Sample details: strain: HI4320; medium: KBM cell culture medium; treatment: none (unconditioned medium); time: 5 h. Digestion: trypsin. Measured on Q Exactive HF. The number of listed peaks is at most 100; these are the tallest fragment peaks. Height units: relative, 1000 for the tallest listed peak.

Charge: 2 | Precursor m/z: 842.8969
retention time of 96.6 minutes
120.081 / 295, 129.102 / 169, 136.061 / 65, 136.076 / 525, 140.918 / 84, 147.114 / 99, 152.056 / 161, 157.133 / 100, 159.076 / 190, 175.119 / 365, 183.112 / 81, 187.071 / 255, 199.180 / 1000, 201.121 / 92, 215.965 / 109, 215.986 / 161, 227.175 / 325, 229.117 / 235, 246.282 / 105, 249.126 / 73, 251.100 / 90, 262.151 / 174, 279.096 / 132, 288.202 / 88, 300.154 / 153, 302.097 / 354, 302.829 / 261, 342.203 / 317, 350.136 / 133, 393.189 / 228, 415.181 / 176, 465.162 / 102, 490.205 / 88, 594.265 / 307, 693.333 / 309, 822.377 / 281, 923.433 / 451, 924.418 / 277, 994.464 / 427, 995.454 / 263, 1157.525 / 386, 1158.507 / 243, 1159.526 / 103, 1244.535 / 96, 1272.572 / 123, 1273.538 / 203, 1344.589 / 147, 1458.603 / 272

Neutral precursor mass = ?
Using (m/z − 1.00728) × 2, the mass is 1683.779 Da.

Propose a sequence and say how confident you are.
{"ILDADYATEVSNMSR": "firm, 99%"}

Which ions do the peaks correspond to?
y_1: 175.119
y_2: 262.151
y_3: 393.189
y_5: 594.265
y_6: 693.333
y_7: 822.377
y_8: 923.433
y_9: 994.464
y_10: 1157.525
y_11: 1272.572
y_13: 1458.603
b_2: 227.175
b_3: 342.203
y_4-NH3: 490.205
a_2: 199.180
int. DA-CO: 159.076
int. DA: 187.071
int. LD-CO: 201.121
int. LD: 229.117
int. DY-CO: 251.100
int. DY: 279.096
int. LDA: 300.154
int. DAD: 302.097
int. ADY: 350.136
int. LDAD: 415.181
int. DADY: 465.162
immonium Y: 136.076

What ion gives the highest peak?
The signal at m/z 199.180 corresponds to a_2, namely the first 2 residues (IL), charge 1+, minus CO.

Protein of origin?
Flagellin 1 (fliC1, P42272, Proteus mirabilis), residues 324 to 338 (other genes whose proteins hold it: 2).

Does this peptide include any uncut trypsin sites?
There are none.